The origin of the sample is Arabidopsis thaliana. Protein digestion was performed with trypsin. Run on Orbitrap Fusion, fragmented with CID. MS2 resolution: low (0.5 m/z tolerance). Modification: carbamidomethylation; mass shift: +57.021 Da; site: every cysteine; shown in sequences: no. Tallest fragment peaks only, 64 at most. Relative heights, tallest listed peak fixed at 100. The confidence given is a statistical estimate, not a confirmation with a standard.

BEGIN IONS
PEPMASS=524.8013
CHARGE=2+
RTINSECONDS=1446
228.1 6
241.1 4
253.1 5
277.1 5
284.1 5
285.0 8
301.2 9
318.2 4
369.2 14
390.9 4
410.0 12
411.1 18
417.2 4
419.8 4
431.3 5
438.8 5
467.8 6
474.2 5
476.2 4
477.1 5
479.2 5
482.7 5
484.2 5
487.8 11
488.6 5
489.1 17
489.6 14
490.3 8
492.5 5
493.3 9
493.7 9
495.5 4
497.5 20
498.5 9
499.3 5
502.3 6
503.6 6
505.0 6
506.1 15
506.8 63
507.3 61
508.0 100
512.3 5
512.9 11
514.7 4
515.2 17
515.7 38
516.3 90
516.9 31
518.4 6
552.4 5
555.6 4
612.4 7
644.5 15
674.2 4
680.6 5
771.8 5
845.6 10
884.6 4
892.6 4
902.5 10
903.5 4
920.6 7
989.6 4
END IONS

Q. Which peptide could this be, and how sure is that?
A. RIVQFSNGK
Posterior probability: 99%

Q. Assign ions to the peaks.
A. y3 at 318.2, y5 at 552.4, y8 at 892.6, b3 at 369.2, b4 at 497.5, b5 at 644.5, b7 at 845.6, b8 at 902.5, y3-17 at 301.2, b8-18 at 884.6, prec-18^2 at 515.7, b4+i at 498.5, b8+i at 903.5

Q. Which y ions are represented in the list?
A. y3, y5 and y8.

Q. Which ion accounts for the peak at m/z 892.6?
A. You are looking at y8 at m/z 892.6, which corresponds to the last 8 residues (IVQFSNGK), charge 1+.

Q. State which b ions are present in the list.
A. b3, b4, b5, b7 and b8.